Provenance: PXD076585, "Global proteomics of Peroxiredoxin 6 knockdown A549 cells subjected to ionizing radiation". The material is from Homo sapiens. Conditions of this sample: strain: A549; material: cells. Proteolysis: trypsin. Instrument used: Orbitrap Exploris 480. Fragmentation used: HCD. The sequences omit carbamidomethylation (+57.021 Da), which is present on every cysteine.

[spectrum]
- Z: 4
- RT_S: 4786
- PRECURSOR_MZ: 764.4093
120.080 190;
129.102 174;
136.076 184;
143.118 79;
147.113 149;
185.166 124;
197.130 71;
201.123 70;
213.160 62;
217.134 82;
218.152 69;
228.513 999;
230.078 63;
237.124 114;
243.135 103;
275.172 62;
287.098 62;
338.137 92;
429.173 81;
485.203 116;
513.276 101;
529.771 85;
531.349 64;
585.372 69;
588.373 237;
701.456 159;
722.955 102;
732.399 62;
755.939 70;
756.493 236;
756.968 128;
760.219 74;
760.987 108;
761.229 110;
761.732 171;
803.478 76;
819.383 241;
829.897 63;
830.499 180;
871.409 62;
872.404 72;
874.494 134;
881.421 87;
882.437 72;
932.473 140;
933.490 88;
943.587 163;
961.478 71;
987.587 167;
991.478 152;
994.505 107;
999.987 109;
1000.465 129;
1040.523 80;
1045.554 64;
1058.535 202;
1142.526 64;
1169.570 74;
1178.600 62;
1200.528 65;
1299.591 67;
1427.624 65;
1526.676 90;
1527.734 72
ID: RDIQENDEEAVQVKEQSILELGSLLAK, probability 90%
Elemental formula: C130H220N36O48
Theoretical neutral mass: 3053.5881 Da
Cleavages seen: 12 of 26
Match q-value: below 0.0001
Order taken from the database: R1-Q4, E5-A10, V13-S17, S23-L25
Identified fragments: 129.10 -> y1-H2O; 147.11 -> y1; 201.12 -> y2-NH3; 218.15 -> y2; 513.28 -> b4; 531.35 -> y5; 588.37 -> y6; 701.46 -> y7; 755.94 -> y14-H2O^2; 819.38 -> b14-NH3^2; 830.50 -> y8; 943.59 -> y9; 991.48 -> b17-NH3^2; 999.99 -> b17^2; 1200.53 -> b10; 1299.59 -> b11; 1427.62 -> b12